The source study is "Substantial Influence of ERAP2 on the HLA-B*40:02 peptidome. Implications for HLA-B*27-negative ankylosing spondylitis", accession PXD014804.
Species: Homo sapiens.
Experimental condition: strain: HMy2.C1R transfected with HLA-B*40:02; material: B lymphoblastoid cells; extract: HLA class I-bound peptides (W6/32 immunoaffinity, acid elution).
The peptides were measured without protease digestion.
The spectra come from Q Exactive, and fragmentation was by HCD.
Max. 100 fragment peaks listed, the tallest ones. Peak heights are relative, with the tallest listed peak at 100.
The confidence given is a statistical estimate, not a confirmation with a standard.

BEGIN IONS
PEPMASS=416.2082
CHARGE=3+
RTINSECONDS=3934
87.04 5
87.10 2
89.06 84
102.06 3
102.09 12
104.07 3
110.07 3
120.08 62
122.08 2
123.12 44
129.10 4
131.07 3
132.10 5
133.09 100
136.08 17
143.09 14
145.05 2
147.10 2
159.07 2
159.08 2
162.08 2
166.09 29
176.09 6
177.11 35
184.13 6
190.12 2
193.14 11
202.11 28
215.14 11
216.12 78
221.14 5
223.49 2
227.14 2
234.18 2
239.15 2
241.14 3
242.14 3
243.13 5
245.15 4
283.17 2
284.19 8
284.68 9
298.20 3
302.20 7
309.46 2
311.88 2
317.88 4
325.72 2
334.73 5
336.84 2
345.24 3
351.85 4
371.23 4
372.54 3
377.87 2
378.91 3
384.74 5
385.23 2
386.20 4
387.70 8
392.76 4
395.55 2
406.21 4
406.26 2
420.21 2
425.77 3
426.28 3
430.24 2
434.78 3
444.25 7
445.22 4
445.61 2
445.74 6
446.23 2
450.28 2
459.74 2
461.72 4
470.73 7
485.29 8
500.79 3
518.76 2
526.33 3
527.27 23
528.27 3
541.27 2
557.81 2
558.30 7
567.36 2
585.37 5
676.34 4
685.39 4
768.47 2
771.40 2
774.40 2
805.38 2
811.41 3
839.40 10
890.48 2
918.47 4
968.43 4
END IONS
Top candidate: LEKERDFYF (strong, 90%)
Mods: none; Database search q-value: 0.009; Order not shown by the fragments: L1-E2, E4-D6
Ion assignments: 120.08 = Imm-F; 177.11 = b3-18^2; 166.09 = y1; 136.08 = Imm-Y; 215.14 = a2; 243.13 = b2; 386.20 = b6^2; 371.23 = b3; 918.47 = b7; 102.06 = Imm-E; 459.74 = b7^2; 541.27 = b8^2; 771.40 = b6; 890.48 = a7